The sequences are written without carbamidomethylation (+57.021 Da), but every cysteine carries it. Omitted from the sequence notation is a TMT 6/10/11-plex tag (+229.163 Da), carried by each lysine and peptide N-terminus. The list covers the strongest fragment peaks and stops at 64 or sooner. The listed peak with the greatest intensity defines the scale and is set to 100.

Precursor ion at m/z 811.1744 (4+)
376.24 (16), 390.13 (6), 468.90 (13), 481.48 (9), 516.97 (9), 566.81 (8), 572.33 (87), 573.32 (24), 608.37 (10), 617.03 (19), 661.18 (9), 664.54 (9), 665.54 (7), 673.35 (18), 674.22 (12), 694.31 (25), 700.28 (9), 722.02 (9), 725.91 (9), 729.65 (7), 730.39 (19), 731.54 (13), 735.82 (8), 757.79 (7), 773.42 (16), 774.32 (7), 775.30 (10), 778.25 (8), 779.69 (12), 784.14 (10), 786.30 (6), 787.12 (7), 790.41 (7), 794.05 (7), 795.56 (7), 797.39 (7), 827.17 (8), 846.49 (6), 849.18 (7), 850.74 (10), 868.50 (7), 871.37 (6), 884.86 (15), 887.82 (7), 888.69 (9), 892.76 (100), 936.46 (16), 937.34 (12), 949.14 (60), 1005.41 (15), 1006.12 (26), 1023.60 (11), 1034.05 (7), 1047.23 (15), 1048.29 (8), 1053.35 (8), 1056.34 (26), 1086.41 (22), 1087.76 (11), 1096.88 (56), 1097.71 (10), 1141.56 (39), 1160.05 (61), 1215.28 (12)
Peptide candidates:
  DTTFLESDCDEQLLITVAFNQPVK (0.99)
PTMs: only the fixed ones | Chemical formula: C138[13C]8H231N31[15N]2O47S | Precursor error: +1.7 ppm | Share of listed intensity explained: 51% | Backbone bonds with an ion: 13 of 23 | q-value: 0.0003 | Order taken from the database: D1-F4, L5-E6, D8-E11, Q12-L13, F19-N20, P22-V23
Peak identities:
376.24: y1
481.48: y6^2
516.97: y7^2
572.33: y3
573.32: y3 iso1
617.03: y9^2
673.35: y10^2
694.31: b4
700.28: y4
797.39: y5-NH3
850.74: y13^2
892.76: b13^2
936.46: b6
949.14: b14^2
1005.41: b15^2 or b7-H2O
1023.60: b7
1047.23: b16-H2O^2
1056.34: b16^2
1096.88: b17-H2O^2

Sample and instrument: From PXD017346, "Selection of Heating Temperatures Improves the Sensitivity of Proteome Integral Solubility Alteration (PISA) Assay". The biological material was derived from Homo sapiens. Recorded for this sample: material: cell line lysate. Proteins were proteolysed with trypsin. Which instrument and fragmentation? Orbitrap Fusion and CID. Fragment masses are of low resolution, good to about 0.5 m/z.